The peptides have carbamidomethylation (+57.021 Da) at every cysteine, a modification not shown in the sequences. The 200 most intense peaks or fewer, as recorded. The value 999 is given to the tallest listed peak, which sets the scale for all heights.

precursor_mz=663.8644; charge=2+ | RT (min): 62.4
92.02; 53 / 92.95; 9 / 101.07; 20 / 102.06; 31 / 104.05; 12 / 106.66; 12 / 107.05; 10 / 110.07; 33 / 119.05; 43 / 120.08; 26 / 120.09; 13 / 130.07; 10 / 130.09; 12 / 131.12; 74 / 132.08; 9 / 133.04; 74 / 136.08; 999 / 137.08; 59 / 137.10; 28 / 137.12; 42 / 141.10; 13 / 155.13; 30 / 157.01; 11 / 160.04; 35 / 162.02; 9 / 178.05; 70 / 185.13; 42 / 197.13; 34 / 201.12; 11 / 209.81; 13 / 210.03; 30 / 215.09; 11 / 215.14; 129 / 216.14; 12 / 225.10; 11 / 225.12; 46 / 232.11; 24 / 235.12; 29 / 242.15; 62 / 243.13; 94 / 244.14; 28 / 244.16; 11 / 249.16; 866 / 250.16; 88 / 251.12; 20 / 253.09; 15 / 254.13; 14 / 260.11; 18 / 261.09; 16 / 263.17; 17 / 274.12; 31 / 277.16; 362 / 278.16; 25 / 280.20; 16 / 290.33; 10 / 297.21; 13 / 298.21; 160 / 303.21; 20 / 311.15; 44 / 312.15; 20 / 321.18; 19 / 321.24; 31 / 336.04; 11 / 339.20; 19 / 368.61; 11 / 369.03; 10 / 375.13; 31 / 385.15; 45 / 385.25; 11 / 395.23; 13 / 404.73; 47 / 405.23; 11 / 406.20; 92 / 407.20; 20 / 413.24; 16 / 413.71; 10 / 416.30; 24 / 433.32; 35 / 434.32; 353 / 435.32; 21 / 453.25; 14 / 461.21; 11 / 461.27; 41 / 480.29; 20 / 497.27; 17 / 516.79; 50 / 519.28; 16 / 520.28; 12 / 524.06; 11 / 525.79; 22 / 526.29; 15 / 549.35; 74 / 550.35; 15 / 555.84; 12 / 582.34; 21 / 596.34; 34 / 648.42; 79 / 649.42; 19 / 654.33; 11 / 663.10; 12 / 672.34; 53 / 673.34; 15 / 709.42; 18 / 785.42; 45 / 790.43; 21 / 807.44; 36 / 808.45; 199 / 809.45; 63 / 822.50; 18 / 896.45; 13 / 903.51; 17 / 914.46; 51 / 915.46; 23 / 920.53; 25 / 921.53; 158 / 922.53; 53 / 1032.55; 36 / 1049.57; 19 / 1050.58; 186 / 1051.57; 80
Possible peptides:
  YLELCVDLR[+10.0083]K[+8.0142] (99%)
Mods: a heavy SILAC label on R9 and a heavy SILAC label on K10 | Formula: C46[13C]12H97N9[15N]6O17S | Theoretical neutral mass: 1325.7132 Da | Error: +0.8 ppm | Matched intensity: 70% | Bonds covered: 9 of 9 | Observed mass: 1325.714 Da | Order taken from the database: none
Labelled peaks: y1 (155.13), y2 (321.24), y3 (434.32), y4 (549.35), y5 (648.42), y6 (808.45), y6++ (404.73), y7 (921.53), y7++ (461.27), y8 (1050.58), y8++ (525.79), y9++ (582.34), b2 (277.16), b3 (406.20), b4 (519.28), y1-H2O (137.12), y8-H2O++ (516.79), a2 (249.16), internal LE-CO (215.14), internal LE-H2O (225.12), internal CV-CO (232.11), internal LE (243.13), internal CV (260.11), internal LC (274.12), internal LR[+10.0083] (280.20), internal CVD (375.13), internal DLR[+10.0083] (395.23), imm(E) (102.06), imm(C(cam)) (133.04), imm(Y) (136.08), imm(Y) isotope (137.08), internal LE isotope (244.14), a2 isotope (250.16), b2 isotope (278.16), y6++ isotope (405.23), b3 isotope (407.20), y3 isotope (435.32), y8++ isotope (526.29), y5 isotope (649.42), y6 isotope (809.45), y7 isotope (922.53)

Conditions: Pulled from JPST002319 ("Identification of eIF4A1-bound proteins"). The sample under study is from Homo sapiens. The sample: strain: HEK293; material: cells; extract: streptavidin pulldown; silac mix: light naive cells vs heavy SBP-tagged eIF4A1-expressing cells. Proteolytic enzyme: trypsin. Mass spectrometer used: Q Exactive.